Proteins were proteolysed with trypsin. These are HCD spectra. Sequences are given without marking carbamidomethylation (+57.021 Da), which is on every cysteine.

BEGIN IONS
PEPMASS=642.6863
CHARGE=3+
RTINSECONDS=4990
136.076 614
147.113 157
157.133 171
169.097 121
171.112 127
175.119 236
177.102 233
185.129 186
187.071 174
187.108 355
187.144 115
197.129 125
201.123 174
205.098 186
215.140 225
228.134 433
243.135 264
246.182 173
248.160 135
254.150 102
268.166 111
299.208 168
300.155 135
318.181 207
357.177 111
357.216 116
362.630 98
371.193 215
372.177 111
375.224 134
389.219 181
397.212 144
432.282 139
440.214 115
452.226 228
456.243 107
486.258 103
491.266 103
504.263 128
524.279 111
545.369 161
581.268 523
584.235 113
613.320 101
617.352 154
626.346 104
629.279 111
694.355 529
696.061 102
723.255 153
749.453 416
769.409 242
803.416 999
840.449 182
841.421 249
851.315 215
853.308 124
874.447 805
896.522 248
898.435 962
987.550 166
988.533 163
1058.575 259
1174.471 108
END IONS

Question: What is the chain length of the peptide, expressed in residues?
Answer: Residue count: 19.

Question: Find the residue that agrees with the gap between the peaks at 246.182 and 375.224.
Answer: Between the peaks lies a gap of 129.042, matching glutamate (E), for which the residue mass is 129.043.

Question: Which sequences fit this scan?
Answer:
  GGLVEIEAVAIAGEIEEVK, near certain, 99%

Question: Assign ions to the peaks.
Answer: 147.113 [y1]; 246.182 [y2]; 375.224 [y3]; 504.263 [y4]; 617.352 [y5]; 803.416 [y7]; 874.447 [y8]; 1058.575 [y10]; 228.134 [b3]; 456.243 [b5]; 769.409 [b8]; 357.216 [y3-H2O]; 486.258 [y4-H2O]; 300.155 [internal-EAV]; 371.193 [internal-EAVA]; 372.177 [internal-EIE]
Probably co-isolated: DVGPAVESYIGFIENYR [z=3] - 175.119 [y1]; 440.214 [b5]; 452.226 [y3]; 581.268 [y4]; 694.355 [y5]; 841.421 [y6]; 898.435 [y7]